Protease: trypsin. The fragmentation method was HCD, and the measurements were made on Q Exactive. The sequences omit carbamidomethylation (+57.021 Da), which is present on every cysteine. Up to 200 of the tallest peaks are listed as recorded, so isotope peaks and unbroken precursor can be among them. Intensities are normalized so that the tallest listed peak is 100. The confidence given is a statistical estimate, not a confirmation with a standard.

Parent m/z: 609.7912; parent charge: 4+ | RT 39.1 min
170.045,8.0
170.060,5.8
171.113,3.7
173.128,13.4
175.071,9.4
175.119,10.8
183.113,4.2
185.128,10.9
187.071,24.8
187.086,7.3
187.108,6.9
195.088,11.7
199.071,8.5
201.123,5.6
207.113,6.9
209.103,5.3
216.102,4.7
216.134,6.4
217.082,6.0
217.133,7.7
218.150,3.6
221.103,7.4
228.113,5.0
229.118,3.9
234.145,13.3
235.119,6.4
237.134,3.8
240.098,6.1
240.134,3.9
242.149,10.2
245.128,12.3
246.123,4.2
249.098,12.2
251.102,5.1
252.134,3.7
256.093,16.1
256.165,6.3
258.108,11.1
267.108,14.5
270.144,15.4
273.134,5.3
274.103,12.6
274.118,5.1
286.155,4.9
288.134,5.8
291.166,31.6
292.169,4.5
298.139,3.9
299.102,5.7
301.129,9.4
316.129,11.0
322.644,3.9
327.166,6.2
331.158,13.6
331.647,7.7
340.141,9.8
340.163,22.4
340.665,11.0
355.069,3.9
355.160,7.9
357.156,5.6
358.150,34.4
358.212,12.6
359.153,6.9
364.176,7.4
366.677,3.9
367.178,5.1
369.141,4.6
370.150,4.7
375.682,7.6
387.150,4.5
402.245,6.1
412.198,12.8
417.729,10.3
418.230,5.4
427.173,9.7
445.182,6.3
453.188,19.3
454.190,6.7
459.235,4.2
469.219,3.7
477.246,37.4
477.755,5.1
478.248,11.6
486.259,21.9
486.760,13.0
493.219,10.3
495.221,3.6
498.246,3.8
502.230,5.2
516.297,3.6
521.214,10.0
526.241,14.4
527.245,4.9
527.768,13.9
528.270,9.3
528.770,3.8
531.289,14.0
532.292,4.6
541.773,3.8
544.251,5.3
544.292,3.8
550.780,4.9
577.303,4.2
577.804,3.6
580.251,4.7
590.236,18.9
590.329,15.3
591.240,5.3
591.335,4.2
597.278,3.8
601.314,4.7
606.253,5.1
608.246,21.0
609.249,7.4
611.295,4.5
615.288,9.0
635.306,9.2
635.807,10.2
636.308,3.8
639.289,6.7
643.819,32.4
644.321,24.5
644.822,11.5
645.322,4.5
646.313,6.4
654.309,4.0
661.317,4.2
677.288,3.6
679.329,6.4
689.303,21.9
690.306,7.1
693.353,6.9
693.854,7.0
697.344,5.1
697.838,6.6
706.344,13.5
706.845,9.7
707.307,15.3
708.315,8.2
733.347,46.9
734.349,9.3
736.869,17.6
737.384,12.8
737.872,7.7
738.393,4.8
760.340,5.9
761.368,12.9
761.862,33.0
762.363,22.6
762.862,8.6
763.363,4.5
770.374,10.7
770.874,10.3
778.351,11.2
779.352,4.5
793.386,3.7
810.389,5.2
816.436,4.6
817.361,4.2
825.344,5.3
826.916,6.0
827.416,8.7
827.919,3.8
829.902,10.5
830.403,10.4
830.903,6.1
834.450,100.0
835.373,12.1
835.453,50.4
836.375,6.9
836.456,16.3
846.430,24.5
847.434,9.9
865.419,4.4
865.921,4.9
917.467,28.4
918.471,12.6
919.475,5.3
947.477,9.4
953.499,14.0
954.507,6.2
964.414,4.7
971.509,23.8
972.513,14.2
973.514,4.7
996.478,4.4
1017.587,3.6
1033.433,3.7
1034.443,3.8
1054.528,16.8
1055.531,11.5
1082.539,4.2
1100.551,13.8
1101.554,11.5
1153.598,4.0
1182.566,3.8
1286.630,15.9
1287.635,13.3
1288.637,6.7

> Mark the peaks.
834.450: y7; 835.453: y7 M+1; 477.246: y4; 358.150: b3; 643.819: y10^2; 291.166: y3; 644.321: y10^2 M+1; 971.509: y8; 689.303: b6-H2O; 486.259: y8^2; 453.188: int WEH; 590.236: b5-H2O; 736.869: y12^2; 836.456: y7 M+2; 256.093: int GES-H2O; 1286.630: y10; 707.307: b6; 590.329: y5; 972.513: y8 M+1; 953.499: y8-H2O; 1100.551: y9; 234.145: y2; 1287.635: y10 M+1; 486.760: y8^2 M+1; 274.103: int GES; 358.212: int PFL; 835.373: b8; 478.248: y4 M+1; 1101.554: y9 M+1; 644.822: y10^2 M+2; 778.351: b7; 258.108: int AGE; 829.902: y14^2; 830.403: y14^2 M+1; 493.219: a4; 417.729: y7^2; 635.807: y10-NH3^2 M+1; 521.214: b4; 340.141: b3-H2O; 635.306: y10-NH3^2; 708.315: b6 M+1; 690.306: b6-H2O M+1; 693.854: y11^2 M+1; 693.353: y11^2; 836.375: b8 M+1; 359.153: b3 M+1; 454.190: int WEH M+1; 1288.637: y10 M+2; 216.134: y2-H2O; 445.182: int GHYS; 954.507: y8-H2O M+1; 830.903: y14^2 M+2; 240.098: int AGE-H2O; 760.340: b7-H2O; 418.230: y7^2 M+1; 591.240: b5-H2O M+1; 502.230: int ESVW; 550.780: y9^2; 865.921: y15^2 M+1; 964.414: b9; 973.514: y8 M+2; 601.314: int PFLWG; 816.436: y7-H2O; 292.169: y3 M+1; 645.322: y10^2 M+3; 779.352: b7 M+1; 865.419: y15^2; 591.335: y5 M+1; 459.235: y4-H2O; 817.361: b8-H2O; 1082.539: y9-H2O; 541.773: y9-H2O^2; 544.292: int PFLW; 636.308: y10-NH3^2 M+2; 1034.443: b10-H2O M+1; 1033.433: b10-H2O

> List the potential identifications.
YGHYSVAGESVWEHPFLWGSK 99%